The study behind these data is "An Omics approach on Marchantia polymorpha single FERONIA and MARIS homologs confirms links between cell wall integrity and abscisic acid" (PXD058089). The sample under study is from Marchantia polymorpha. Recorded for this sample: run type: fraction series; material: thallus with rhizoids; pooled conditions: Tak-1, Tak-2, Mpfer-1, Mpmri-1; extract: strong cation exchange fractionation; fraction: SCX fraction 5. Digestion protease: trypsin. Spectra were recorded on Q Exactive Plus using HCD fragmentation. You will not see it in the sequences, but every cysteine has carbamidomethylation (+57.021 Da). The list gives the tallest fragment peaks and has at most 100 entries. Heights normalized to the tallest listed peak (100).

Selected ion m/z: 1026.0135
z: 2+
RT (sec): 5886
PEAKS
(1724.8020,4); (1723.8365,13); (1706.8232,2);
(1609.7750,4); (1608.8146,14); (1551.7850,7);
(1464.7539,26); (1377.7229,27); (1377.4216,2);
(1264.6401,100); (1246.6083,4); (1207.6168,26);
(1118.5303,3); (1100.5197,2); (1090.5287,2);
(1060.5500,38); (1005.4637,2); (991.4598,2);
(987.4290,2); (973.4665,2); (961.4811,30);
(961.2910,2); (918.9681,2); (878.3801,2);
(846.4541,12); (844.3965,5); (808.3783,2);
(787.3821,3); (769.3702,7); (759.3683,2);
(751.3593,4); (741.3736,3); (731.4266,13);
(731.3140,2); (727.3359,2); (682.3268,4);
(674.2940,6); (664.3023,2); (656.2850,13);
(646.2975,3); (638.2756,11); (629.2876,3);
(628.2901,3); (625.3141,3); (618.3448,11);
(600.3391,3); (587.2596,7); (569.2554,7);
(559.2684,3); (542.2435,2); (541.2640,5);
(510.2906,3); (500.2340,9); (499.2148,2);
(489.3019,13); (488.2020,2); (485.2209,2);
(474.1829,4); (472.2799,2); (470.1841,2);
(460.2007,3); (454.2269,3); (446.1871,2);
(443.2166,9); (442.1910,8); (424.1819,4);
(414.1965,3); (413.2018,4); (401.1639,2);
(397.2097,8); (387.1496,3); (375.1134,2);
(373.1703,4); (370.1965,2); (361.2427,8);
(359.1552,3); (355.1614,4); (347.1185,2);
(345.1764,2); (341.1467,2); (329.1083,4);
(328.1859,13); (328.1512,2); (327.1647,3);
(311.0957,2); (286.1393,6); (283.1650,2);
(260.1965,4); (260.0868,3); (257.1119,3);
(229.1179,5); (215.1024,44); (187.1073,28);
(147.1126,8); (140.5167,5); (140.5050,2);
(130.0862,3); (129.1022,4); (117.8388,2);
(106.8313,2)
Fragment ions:
y1	147.11
y2	260.20
y3	361.24
y4	489.30
y5	618.34
y6	731.43
y7	846.45
y8	961.48
y9	1060.55
y10	1207.62
y11	1264.64
y12	1377.72
y13	1464.75
y14	1551.79
y15	1608.81
y16	1723.84
y17(2+)	918.97
b2	215.10
b3	328.19
b4	443.22
b5	500.23
b6	587.26
b7	674.29
b8	787.38
b9	844.40
b11	1090.53
y1-H2O	129.10
y1-NH3	130.09
y4-NH3	472.28
y5-H2O	600.34
b6-H2O	569.26
b7-H2O	656.29
b8-H2O	769.37
b10-H2O	973.47
a2	187.11
a6	559.27
internal LD	229.12
internal DGS	260.09
internal LDG	286.14
internal EQT-H2O	341.15
internal GSSL	345.18
internal DGSS	347.12
internal EQT	359.16
internal LDGS	373.17
Match: DVLDGSSLGFVDDLEQTLK
P(correct): 0.99
Formula: C89H143N21O34 | Mass error: +0.9 ppm | Share of listed intensity explained: 76% | Bond coverage: 17 of 18 | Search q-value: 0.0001